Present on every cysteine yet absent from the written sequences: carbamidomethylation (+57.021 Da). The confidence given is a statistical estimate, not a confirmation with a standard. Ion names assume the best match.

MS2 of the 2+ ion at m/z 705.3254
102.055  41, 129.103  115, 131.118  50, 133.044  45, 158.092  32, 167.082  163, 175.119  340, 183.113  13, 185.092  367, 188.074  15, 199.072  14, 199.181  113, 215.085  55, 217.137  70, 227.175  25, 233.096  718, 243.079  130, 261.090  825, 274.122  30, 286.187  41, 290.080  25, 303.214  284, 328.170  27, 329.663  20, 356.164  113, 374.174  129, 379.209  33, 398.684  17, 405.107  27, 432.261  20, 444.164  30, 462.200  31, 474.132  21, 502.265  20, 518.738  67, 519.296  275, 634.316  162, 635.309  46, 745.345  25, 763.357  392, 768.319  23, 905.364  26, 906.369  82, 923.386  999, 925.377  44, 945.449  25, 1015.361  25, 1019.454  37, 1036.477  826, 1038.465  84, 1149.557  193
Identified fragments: 175.12 y(1) | 303.21 y(2) | 432.26 y(3) | 519.30 y(4) | 634.32 y(5) | 763.36 y(6) | 923.39 y(7) | 462.20 y(7) 2+ | 1036.48 y(8) | 518.74 y(8) 2+ | 1149.56 y(9) | 261.09 b(2) | 374.17 b(3) | 158.09 y(1)-NH3 | 286.19 y(2)-NH3 | 502.27 y(4)-NH3 | 745.35 y(6)-H2O | 906.37 y(7)-NH3 | 1019.45 y(8)-NH3 | 243.08 b(2)-H2O | 356.16 b(3)-H2O | 102.06 a(1) | 233.10 a(2) | 199.18 internal IL-CO | 227.18 internal IL | 274.12 internal LC | 290.08 internal CE | 405.11 internal CED | 133.04 immonium C(cam)
Best candidate: EMILCEDSEKR
Est. probability: 99%
Close rivals: nothing close
Formula: C56H96N16O22S2; Mass error: +2.5 ppm; Backbone bonds with an ion: 9 of 10; Order not shown by the fragments: E1-M2

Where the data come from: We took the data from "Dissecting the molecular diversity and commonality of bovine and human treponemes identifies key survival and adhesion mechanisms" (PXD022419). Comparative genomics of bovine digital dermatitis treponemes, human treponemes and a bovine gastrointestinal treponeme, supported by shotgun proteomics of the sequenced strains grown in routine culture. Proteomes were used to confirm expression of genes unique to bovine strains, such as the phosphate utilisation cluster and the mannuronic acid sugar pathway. Peptides were produced with trypsin as the protease. Source instrument: Q Exactive.